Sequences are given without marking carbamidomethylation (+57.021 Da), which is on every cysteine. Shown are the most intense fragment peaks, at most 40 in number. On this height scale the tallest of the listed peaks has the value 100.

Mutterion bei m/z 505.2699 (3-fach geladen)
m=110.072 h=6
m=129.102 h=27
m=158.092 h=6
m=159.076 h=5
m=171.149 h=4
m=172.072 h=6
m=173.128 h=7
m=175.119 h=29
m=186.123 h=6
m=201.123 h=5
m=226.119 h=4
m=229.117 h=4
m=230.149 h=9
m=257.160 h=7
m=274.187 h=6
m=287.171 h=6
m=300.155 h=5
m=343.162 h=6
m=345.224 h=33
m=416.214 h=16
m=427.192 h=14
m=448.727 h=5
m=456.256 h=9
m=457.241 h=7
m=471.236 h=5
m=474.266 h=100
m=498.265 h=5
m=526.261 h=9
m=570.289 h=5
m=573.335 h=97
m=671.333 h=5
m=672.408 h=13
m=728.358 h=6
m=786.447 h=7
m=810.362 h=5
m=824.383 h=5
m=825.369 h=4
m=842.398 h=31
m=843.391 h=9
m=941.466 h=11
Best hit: TKGEPGTGNVVEAVR (prob. 98%)
Elemental formula: C63H108N20O23
Calculated mass: 1512.7896 Da
Share of listed intensity explained: 86%
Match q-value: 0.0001
Observed mass: 1512.788 Da
Assigned peaks:
158.09 y1-17
159.08 internal GT
172.07 internal GN
175.12 y1
186.12 internal KG
201.12 internal VE-28
229.12 internal VE
230.15 b2
257.16 y2-17
274.19 y2
287.17 b3
300.16 internal VEA
345.22 y3
416.21 b4
427.19 internal PGTGN
456.26 y4-18
457.24 y4-17
471.24 b10^2
474.27 y4
526.26 internal PGTGNV
570.29 b6
573.34 y5
671.33 b7
672.41 y6
728.36 b8
786.45 y7
824.38 b9-18
825.37 b9-17
842.40 b9
941.47 b10

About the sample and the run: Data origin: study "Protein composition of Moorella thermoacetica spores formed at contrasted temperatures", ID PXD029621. This sample is of Moorella thermoacetica ATCC 39073 origin. Spores lysed by bead beating, proteins given a short SDS-PAGE migration and in-gel trypsin digestion; nanoLC C18 75-min gradient on a Q Exactive Plus, data-dependent HCD, label-free spectral counting. Sample details: strain: ATCC 39073; material: spores; treatment: sporulation at 55 °C; medium: meat liver agar; extract: total spore protein extract. The peptides result from digestion with trypsin. How were the spectra acquired? On Exactive Plus, using HCD.